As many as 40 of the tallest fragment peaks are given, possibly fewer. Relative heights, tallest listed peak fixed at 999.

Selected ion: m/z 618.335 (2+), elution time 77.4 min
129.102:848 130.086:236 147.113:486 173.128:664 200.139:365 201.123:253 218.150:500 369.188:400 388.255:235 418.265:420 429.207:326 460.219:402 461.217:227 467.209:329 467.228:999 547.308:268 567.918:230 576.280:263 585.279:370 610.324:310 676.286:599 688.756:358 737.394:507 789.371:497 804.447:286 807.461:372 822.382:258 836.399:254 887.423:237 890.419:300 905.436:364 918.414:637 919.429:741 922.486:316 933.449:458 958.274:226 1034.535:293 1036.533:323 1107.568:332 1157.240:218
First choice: KANDFLESLAK
Probability: 99%
Modifications: none; Molecular formula: C55H90N14O18; Calculated mass: 1234.6558 Da; Intensity explained: 38%; Cleavages seen: 10 of 10; Source protein: Coatomer subunit delta (CHLRE_02g089100v5, A8I901); Protein positions: 236-246; Organism: Chlamydomonas reinhardtii; Observed mass: 1234.655 Da; Residues whose order the peaks leave open: none
What each peak is:
129.102 y(1)-18
130.086 y(1)-17
147.113 y(1)
200.139 b(2)
201.123 y(2)-17
218.150 y(2)
418.265 y(4)
429.207 b(4)
547.308 y(5)
576.280 b(5)
807.461 y(7)
887.423 b(8)-18
905.436 b(8)
922.486 y(8)
1036.533 y(9)
1107.568 y(10)

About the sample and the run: In terms of species, the sample is from Chlamydomonas reinhardtii. Conditions of this sample: material: soluble secretome of mating gametes; extract: SDS-PAGE gel slice, tryptic digest. Digestion protease: trypsin. Which instrument? Orbitrap Fusion.